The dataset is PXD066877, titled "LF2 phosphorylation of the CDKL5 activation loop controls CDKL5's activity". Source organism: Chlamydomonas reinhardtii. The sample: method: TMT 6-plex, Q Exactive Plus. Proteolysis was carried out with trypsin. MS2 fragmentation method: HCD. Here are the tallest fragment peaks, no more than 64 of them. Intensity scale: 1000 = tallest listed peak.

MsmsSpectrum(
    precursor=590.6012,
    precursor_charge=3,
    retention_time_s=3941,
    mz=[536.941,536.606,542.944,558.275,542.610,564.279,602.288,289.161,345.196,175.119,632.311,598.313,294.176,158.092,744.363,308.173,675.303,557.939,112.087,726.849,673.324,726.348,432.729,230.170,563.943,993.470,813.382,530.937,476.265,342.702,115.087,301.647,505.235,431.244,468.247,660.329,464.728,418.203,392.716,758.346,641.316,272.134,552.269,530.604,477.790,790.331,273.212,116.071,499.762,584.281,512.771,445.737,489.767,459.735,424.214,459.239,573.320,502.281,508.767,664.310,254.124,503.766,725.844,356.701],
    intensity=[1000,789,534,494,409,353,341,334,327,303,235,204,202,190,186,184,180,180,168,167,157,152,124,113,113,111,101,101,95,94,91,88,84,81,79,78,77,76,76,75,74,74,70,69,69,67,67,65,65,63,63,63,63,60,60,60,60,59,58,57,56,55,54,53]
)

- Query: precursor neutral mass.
  (m/z − 1.00728) × 3 = 1768.782 Da.

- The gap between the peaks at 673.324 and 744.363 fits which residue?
  The separation is 71.039, consistent with alanine (A) at residue mass 71.037.

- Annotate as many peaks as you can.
  - 175.119: y1+ +R
- 289.161: y3+ +GG
- 418.203: y4+ +E
- 505.235: y5+ +S
- 602.288: y6+ +P
- 301.647: y6++
- 673.324: y7+ +A
- 744.363: y8+ +A
- 345.196: b1+ +(tmt)-D
- 459.239: b2+ +N
- 308.173: b3++ +R
- 356.701: b4++ +P
- 158.092: y1-NH3+
- 272.134: y3-NH3+
- 584.281: y6-H2O+
- 726.348: y8-H2O+
- 813.382: y9-H3PO4+
- 664.310: y13-H3PO4++
- 598.313: b3-NH3+
- 464.728: b6-H3PO4++
- 431.244: a2+
- 557.939: precursor-H3PO4+++
- 112.087: immonium R-NH3
- 230.170: whole tag

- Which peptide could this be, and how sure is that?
  (tmt)-DNRPM(ox)S(ph)AAPSEGGR
Assignment confidence: 0.99

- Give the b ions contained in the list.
  b1, b2, b3 and b4.